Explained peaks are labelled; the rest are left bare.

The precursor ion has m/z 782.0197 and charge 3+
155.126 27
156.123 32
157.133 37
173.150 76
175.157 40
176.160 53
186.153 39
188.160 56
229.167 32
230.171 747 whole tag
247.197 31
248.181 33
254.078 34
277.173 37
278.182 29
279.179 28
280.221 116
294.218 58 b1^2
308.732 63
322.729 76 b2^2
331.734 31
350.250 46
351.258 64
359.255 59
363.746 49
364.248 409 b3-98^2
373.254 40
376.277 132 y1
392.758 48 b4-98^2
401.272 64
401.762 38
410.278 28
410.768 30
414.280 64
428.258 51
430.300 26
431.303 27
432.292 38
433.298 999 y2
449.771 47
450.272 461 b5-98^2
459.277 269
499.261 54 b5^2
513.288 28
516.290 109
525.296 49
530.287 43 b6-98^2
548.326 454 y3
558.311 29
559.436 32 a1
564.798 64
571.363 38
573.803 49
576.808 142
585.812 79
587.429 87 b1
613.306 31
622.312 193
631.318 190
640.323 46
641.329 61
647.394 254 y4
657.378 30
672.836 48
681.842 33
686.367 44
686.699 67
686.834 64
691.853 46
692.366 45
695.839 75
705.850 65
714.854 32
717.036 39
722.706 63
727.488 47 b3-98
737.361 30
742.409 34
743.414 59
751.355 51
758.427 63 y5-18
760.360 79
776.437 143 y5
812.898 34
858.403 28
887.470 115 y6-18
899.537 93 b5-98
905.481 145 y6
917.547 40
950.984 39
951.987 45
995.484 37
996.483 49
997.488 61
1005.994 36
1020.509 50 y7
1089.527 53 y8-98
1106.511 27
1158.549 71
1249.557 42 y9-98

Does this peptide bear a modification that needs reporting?
Yes. Present: a TMT 6/10/11-plex tag on the N-terminus, a TMT 6/10/11-plex tag on K1, phosphorylation on T3, carbamidomethylation on C6, phosphorylation on S7 and a TMT 6/10/11-plex tag on K14.

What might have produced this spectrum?
* [TMT6plex]-K[TMT6plex]GT[Phospho]GDC[Carbamidomethyl]S[Phospho]DEEVDGK[TMT6plex] - 0.99

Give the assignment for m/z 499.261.
The identity of the m/z 499.261 peak is b5^2: the first 5 residues (KGTGD), charge 2+.